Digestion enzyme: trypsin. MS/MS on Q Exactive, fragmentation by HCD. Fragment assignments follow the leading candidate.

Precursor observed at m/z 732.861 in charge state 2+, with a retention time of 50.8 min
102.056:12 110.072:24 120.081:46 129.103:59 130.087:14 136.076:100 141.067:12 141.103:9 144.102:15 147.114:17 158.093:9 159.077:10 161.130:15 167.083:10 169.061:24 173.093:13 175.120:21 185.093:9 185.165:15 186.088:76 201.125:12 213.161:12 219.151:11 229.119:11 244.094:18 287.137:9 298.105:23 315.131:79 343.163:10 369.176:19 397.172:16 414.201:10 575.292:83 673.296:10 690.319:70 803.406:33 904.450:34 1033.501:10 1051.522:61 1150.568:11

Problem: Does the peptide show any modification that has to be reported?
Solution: Yes, namely deamidation on N8.

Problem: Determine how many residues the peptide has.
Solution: The peptide has 13 residues.

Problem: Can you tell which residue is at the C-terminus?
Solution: That is arginine (R).

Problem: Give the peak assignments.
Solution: 175.120 y1, 575.292 y5, 690.319 y6, 803.406 y7, 904.450 y8, 1051.522 y9, 186.088 b2, 315.131 b3, 414.201 b4, 673.296 y6-17, 1033.501 y9-18, 169.061 b2-17, 298.105 b3-17, 397.172 b4-17, 158.093 a2, 287.137 a3, 201.125 internal EV-28, 229.119 internal EV, 244.094 internal NE, 343.163 internal NEV, 102.056 imm. E, 120.081 imm. F

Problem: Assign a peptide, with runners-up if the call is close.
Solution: ANEVFTLN[+0.9840]GQNTR (99%)